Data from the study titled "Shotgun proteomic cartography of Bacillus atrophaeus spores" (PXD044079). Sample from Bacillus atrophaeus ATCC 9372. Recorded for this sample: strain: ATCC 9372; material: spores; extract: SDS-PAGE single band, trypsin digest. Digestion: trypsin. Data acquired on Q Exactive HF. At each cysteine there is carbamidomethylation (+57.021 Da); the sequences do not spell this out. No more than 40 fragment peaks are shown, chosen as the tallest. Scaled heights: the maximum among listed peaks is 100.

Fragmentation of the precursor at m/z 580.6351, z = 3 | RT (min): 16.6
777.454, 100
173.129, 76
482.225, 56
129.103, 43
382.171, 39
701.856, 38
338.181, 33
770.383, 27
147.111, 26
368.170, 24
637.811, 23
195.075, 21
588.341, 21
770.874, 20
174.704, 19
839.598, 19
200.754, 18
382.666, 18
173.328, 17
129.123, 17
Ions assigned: 147.111 y1, 777.454 y6, 637.811 y10^2, 701.856 y11^2, 770.383 y12^2, 338.181 b3, 482.225 b8^2, 129.103 y1-H2O, 173.129 a2
Plausible peptides:
* SLHKECHAPIKYEK 0.90
Calculated mass: 1738.8825 Da
Mass error: +0.6 ppm
Matched intensity: 64%
Backbone bonds with an ion: 5 of 13
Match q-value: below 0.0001
Protein match: Non-homologous end joining protein Ku (ku, A0ABN3Z7J4)
Location: 33-46
Precursor neutral mass: 1738.883 Da
Order not shown by the fragments: S1-L2, E5-A8, P9-E13